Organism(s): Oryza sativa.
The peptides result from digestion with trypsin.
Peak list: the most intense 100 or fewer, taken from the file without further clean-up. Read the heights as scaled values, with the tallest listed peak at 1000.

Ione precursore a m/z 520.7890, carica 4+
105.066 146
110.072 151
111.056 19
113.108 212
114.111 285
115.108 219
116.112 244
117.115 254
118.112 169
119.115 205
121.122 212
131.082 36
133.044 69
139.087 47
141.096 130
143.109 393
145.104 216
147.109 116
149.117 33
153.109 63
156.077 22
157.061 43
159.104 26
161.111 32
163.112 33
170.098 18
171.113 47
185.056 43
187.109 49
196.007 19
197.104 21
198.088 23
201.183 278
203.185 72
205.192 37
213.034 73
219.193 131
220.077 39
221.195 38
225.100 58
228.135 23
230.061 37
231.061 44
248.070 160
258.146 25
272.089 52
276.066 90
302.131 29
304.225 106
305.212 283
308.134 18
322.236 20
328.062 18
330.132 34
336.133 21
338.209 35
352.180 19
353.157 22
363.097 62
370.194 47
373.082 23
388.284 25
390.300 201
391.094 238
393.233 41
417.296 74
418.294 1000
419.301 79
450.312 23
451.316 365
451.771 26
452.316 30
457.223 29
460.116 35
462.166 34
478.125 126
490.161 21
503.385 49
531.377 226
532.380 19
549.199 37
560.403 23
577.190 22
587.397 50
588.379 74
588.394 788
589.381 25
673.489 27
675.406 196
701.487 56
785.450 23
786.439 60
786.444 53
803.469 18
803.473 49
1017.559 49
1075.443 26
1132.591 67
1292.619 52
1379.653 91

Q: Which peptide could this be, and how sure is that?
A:
1. (+304.21)-LLGISC(+57.02)DDVQSHK(+304.21) 0.99

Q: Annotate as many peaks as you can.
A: b1 at 418.294, b3 at 588.394, y1 at 451.316, reporter at 114.111, cleaved tag at 305.212, reporter at 117.115, reporter at 116.112, internal C(+57.02)DD at 391.094, b2 at 531.377, reporter at 115.108, reporter at 113.108, reporter at 121.122, reporter at 119.115, a1 at 390.300, y3 at 675.406, reporter at 118.112, internal SC(+57.02) at 248.070, imm H at 110.072, internal SC(+57.02)DD at 478.125, y9 at 1379.653, internal C(+57.02)D at 276.066, b1 M+1 at 419.301, y2 at 588.379, imm C(cam) at 133.044, y7 at 1132.591, internal SC(+57.02)D at 363.097, y4-NH3 at 786.439, internal SH at 225.100, b4 at 701.487, y8 at 1292.619, a2 at 503.385, y6 at 1017.559, internal LG at 171.113, internal DD at 231.061, y4-H2O 2+ at 393.233, internal SC(+57.02)-CO at 220.077, internal SC(+57.02)-H2O at 230.061, y3 2+ at 338.209, internal DDV at 330.132, y1 M+1 at 452.316, a4 at 673.489, y5 2+ at 451.771, y2 M+1 at 589.381, internal GIS at 258.146, y4-H2O at 785.450, a3 at 560.403, internal VQ at 228.135, internal QSH at 353.157, internal C(+57.02)DDV at 490.161, internal SH-CO at 197.104, b2 M+1 at 532.380, y4 at 803.469

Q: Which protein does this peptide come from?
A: 1-Cys peroxiredoxin A (Os07g0638300, P0C5C9), residues 67 to 79.

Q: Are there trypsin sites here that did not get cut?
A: No, none.